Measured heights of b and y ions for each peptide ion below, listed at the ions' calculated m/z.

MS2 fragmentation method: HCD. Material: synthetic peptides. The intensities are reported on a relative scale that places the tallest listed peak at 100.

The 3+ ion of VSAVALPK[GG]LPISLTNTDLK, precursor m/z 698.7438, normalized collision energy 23
[
[187.11,7] <b2>
[258.14,8] <b3>
[260.20,2] <y2>
[357.21,9] <b4>
[428.25,7] <b5>
[541.33,21] <b6>
[551.31,22] <y10++>
[590.31,1] <y5>
[607.85,3] <y11++>
[691.36,5] <y6>
[777.45,100] <y13++>
[804.45,3] <y7>
[833.99,31] <y14++>
[869.51,39] <y15++>
[880.53,3] <b8>
[891.48,15] <y8>
[919.04,15] <y16++>
[954.56,18] <y17++>
[993.61,8] <b9>
[998.08,8] <y18++>
[1101.61,17] <y10>
[1553.89,2] <y13>
]

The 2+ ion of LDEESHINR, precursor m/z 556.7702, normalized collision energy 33
[
[175.12,16] <y1>
[229.12,59] <b2>
[270.16,9] <y4++>
[289.16,38] <y2>
[313.67,16] <y5++>
[358.16,20] <b3>
[378.19,12] <y6++>
[402.25,38] <y3>
[442.71,61] <y7++>
[487.20,6] <b4>
[500.23,100] <y8++>
[539.30,45] <y4>
[574.24,2] <b5>
[626.34,84] <y5>
[711.29,14] <b6>
[755.38,49] <y6>
[824.38,7] <b7>
[884.42,52] <y7>
[938.42,3] <b8>
[999.45,48] <y8>
]

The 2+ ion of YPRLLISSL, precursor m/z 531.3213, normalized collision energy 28
[
[132.10,39] <y1>
[219.13,74] <y2>
[306.17,23] <y3>
[322.20,4] <b5++>
[378.74,6] <b6++>
[417.22,3] <b3>
[419.25,4] <y4>
[422.26,7] <b7++>
[449.79,3] <y8++>
[465.77,4] <b8++>
[530.31,5] <b4>
[643.39,44] <b5>
[756.48,100] <b6>
[801.52,5] <y7>
[843.51,63] <b7>
[898.57,10] <y8>
[930.54,40] <b8>
]

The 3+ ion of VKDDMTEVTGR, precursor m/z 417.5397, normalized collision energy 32
[
[167.10,4] <y3++>
[175.12,42] <y1>
[216.63,2] <y4++>
[228.17,5] <b2>
[229.62,2] <b4++>
[232.14,27] <y2>
[333.19,100] <y3>
[343.20,3] <b3>
[410.18,1] <b7++>
[432.26,83] <y4>
[458.22,14] <b4>
[561.30,49] <y5>
[576.27,2] <y10++>
[589.27,7] <b5>
[662.35,15] <y6>
[690.31,3] <b6>
[793.39,1] <y7>
[819.36,7] <b7>
]

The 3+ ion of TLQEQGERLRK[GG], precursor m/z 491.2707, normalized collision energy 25
[
[215.14,9] <b2>
[436.76,2] <y6++>
[500.79,3] <y7++>
[565.31,16] <y8++>
[629.34,100] <y9++>
[685.88,6] <y10++>
]

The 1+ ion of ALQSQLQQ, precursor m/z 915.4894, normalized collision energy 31
[
[147.08,12] <y1>
[185.13,37] <b2>
[275.14,23] <y2>
[313.19,100] <b3>
[388.22,27] <y3>
[400.22,72] <b4>
[528.28,67] <b5>
[641.36,63] <b6>
]

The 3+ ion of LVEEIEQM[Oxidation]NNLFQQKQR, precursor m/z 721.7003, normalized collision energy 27
[
[175.12,29] <y1>
[213.16,100] <b2>
[303.18,33] <y2>
[342.20,21] <b3>
[471.24,37] <b4>
[661.84,18] <y10++>
[713.37,21] <b6>
[725.86,25] <y11++>
[790.39,34] <y12++>
[846.93,29] <y13++>
[911.45,37] <y14++>
[975.97,67] <y15++>
[1025.50,16] <y16++>
[1061.59,19] <y8>
[1175.63,35] <y9>
[1322.66,17] <y10>
[1450.72,10] <y11>
]

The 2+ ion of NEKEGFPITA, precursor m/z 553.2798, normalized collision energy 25
[
[191.10,100] <y2>
[244.09,11] <b2>
[353.16,2] <b6++>
[372.19,1] <b3>
[401.24,29] <y4>
[401.69,53] <b7++>
[458.23,9] <b8++>
[501.23,4] <b4>
[508.76,29] <b9++>
[548.31,1] <y5>
[558.25,3] <b5>
[705.32,45] <b6>
[802.37,5] <b7>
[862.47,14] <y8>
[915.46,72] <b8>
]

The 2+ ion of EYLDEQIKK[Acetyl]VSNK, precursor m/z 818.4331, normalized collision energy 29
[
[147.11,21] <y1>
[261.16,34] <y2>
[293.11,79] <b2>
[348.19,89] <y3>
[406.20,9] <b3>
[447.26,41] <y4>
[493.80,3] <y8++>
[521.22,13] <b4>
[558.32,41] <y9++>
[595.31,6] <b9++>
[615.84,49] <y10++>
[617.36,51] <y5>
[650.27,13] <b5>
[672.38,100] <y11++>
[745.46,80] <y6>
[753.91,35] <y12++>
[778.33,21] <b6>
[858.54,45] <y7>
[891.41,16] <b7>
[986.60,35] <y8>
[1019.50,4] <b8>
[1115.64,36] <y9>
[1189.61,21] <b9>
[1230.67,57] <y10>
[1288.68,29] <b10>
[1343.75,25] <y11>
[1375.71,6] <b11>
[1489.75,4] <b12>
]

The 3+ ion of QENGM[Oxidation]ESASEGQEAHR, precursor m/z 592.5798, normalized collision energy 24
[
[175.12,8] <y1>
[256.63,3] <y4++>
[258.11,22] <b2>
[312.18,9] <y2>
[320.66,3] <y5++>
[349.17,15] <y6++>
[372.15,5] <b3>
[383.21,15] <y3>
[413.69,5] <y7++>
[457.21,34] <y8++>
[492.73,26] <y9++>
[512.26,15] <y4>
[536.24,72] <y10++>
[576.21,5] <b5>
[600.77,100] <y11++>
[640.32,9] <y5>
[674.28,32] <y12++>
[697.34,35] <y6>
[702.79,72] <y13++>
[705.25,3] <b6>
[759.82,95] <y14++>
[792.28,5] <b7>
[824.34,12] <y15++>
[826.38,15] <y7>
[863.32,3] <b8>
[913.41,18] <y8>
[950.35,2] <b9>
[984.45,6] <y9>
]

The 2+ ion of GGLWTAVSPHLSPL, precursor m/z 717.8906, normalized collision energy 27
[
[132.10,18] <y1>
[228.13,11] <b3>
[229.15,100] <y2>
[316.19,5] <y3>
[414.21,21] <b4>
[429.27,6] <y4>
[515.26,16] <b5>
[566.33,13] <y5>
[586.30,16] <b6>
[604.33,9] <y11++>
[652.34,8] <b13++>
[663.38,25] <y6>
[685.37,10] <b7>
[750.41,44] <y7>
[772.40,4] <b8>
[849.48,30] <y8>
[920.52,44] <y9>
[1021.57,44] <y10>
[1119.59,3] <b11>
[1206.63,10] <b12>
[1207.65,15] <y11>
[1303.68,9] <b13>
]